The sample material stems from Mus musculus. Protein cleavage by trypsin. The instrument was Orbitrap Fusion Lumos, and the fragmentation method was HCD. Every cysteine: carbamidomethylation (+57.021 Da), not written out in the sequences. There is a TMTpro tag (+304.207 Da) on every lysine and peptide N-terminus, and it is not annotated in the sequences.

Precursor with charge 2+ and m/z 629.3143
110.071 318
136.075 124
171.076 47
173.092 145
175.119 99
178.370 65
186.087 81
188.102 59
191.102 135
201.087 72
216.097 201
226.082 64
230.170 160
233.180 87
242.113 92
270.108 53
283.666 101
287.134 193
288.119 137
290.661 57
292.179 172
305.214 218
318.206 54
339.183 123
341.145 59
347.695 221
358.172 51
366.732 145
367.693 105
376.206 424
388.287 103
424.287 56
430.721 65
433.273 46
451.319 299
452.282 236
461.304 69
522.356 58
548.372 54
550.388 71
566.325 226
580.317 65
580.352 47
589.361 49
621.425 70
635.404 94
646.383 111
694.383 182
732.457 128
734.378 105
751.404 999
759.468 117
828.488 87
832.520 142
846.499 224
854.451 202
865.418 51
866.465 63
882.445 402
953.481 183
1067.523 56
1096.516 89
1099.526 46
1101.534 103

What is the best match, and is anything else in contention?
* FNQGMANTA (prob. 99%)

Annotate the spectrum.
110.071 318 ?
136.075 124 ?
171.076 47 ?
173.092 145 y2-H2O
175.119 99 ?
178.370 65 ?
186.087 81 ?
188.102 59 ?
191.102 135 y2
201.087 72 ?
216.097 201 ?
226.082 64 ?
230.170 160 ?
233.180 87 ?
242.113 92 ?
270.108 53 ?
283.666 101 ?
287.134 193 y3-H2O
288.119 137 y3-NH3
290.661 57 ?
292.179 172 ?
305.214 218 whole tag
318.206 54 ?
339.183 123 ?
341.145 59 ?
347.695 221 ?
358.172 51 y4-H2O
366.732 145 ?
367.693 105 ?
376.206 424 ?
388.287 103 ?
424.287 56 a1
430.721 65 ?
433.273 46 ?
451.319 299 ?
452.282 236 b1
461.304 69 ?
522.356 58 ?
548.372 54 ?
550.388 71 ?
566.325 226 b2
580.317 65 ?
580.352 47 ?
589.361 49 ?
621.425 70 ?
635.404 94 ?
646.383 111 ?
694.383 182 b3
732.457 128 ?
734.378 105 b4-NH3
751.404 999 b4
759.468 117 ?
828.488 87 ?
832.520 142 ?
846.499 224 ?
854.451 202 a5
865.418 51 b5-NH3
866.465 63 ?
882.445 402 b5
953.481 183 b6
1067.523 56 b7
1096.516 89 ?
1099.526 46 ?
1101.534 103 ?

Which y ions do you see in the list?
y2.